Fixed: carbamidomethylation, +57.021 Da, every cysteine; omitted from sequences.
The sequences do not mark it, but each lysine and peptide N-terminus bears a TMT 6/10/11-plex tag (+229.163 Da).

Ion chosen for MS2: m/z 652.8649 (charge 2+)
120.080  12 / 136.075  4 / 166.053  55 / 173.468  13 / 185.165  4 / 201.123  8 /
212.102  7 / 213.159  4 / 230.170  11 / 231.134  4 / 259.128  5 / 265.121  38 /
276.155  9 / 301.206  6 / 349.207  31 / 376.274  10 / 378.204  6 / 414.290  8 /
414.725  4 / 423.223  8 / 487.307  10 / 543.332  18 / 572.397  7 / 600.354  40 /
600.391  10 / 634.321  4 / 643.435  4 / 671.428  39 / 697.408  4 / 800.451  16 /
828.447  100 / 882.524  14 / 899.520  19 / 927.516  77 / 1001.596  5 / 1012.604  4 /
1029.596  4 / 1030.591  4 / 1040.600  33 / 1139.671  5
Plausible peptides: {"ALEGPMVLVM[Oxidation]": 0.90}
PTMs: oxidation on M10; Formula: C55[13C]4H102N11[15N]O16S2; Theoretical neutral mass: 1303.7083 Da; Backbone bonds with an ion: 9 of 9; Protein match: Glucanase (CTHT_0031000, G0S477); Residues: 378-387; Termini: one end was not made by the enzyme; Residues the ladder does not order: none
Interpreted peaks:
mz,ion
166.053,y1
185.165,int. VL-28
201.123,y2-64
213.159,int. VL
230.170,intact tag
265.121,y2
301.206,b1
378.204,y3
414.290,b2
543.332,b3
600.354,b4
697.408,b5
800.451,a6
828.447,b6
899.520,a7
927.516,b7
1012.604,a8
1040.600,b8
1139.671,b9

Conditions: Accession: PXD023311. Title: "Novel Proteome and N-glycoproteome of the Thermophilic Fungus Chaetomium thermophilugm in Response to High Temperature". The sample was obtained from Thermochaetoides thermophila. Conditions of this sample: strain: CGMCC 3.17990; material: mycelium; medium: CCM medium; time: 3 days growth; temperature: 30, 50 and 55 °C mixed in one TMT set; fraction: 2. The protein sample was treated with trypsin for digestion. Data were collected with HCD fragmentation on Q Exactive Plus.